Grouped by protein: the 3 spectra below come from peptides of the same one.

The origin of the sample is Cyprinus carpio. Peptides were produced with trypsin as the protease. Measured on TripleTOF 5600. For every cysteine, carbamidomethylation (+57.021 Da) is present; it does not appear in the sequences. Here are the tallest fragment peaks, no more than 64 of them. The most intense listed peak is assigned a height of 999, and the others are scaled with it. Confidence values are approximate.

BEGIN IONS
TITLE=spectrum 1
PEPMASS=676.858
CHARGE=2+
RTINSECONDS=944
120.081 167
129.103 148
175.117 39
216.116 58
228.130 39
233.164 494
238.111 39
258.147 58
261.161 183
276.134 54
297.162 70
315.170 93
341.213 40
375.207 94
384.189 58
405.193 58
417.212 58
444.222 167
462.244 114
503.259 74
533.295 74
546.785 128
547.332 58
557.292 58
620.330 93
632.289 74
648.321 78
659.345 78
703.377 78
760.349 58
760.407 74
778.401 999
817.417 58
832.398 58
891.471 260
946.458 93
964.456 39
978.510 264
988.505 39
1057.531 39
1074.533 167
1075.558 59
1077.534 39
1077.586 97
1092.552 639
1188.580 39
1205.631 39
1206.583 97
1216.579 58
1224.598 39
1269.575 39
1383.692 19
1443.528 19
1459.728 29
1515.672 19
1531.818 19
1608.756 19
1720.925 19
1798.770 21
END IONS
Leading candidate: FINSITGSKEEK - near certain, 99%
Peak identities:
mz,ion
405.193,y3
533.295,y4
620.330,y5
778.401,y7
891.471,y8
978.510,y9
1092.552,y10
546.785,y10(2+)
1205.631,y11
261.161,b2
375.207,b3
462.244,b4
1206.583,b11
129.103,y1-H2O
258.147,y2-H2O
1074.533,y10-H2O
444.222,b4-H2O
659.345,b6-NH3
1188.580,b11-H2O
233.164,a2
315.170,internal INS
120.081,imm(F)

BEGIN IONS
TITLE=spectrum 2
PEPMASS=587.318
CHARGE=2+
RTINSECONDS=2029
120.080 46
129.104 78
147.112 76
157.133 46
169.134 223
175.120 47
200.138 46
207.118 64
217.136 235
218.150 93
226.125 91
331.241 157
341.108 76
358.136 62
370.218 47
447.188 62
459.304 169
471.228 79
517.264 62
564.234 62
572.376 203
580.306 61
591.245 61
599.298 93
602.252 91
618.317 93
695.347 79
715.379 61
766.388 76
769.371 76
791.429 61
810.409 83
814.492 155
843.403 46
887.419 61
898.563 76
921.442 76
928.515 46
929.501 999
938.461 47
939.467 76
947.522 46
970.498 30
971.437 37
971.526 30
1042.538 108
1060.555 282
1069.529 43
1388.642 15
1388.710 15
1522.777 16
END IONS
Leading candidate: LMDNQLQLAK - near certain, 99%
Peak identities:
mz,ion
147.112,y1
218.150,y2
572.376,y5
814.492,y7
929.501,y8
1060.555,y9
602.252,b5
843.403,b7
200.138,y2-H2O
1042.538,y9-H2O
938.461,b8-H2O
939.467,b8-NH3
217.136,a2
358.136,internal DNQ

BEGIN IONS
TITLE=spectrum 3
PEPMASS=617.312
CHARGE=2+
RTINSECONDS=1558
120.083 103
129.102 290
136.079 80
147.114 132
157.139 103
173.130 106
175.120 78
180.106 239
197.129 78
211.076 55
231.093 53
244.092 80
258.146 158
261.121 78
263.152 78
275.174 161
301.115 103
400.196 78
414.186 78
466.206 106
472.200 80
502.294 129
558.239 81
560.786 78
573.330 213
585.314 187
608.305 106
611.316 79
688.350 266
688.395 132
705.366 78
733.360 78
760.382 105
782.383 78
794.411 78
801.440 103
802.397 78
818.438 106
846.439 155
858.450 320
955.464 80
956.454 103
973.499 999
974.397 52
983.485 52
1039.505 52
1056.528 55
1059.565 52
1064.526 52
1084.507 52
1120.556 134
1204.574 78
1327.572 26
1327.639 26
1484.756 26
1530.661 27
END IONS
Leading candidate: IM(ox)DGLDANLQK - near certain, 99%
Peak identities:
mz,ion
147.114,y1
275.174,y2
502.294,y4
573.330,y5
688.350,y6
801.440,y7
858.450,y8
973.499,y9
261.121,b2
129.102,y1-H2O
258.146,y2-NH3
955.464,y9-H2O
956.454,y9-NH3
1056.528,y10-CH4SO
197.129,b2-CH4SO
608.305,precursor-H2O(2+)

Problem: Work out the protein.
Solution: Uncharacterized protein LOC109057295 (LOC109057295, A0A9Q9V1F2).

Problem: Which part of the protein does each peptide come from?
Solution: IMDGLDANLQK (160-170), FINSITGSKEEK (192-203), LMDNQLQLAK (273-282).

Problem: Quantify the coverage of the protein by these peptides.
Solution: In residues: 33 of 421, or 8%.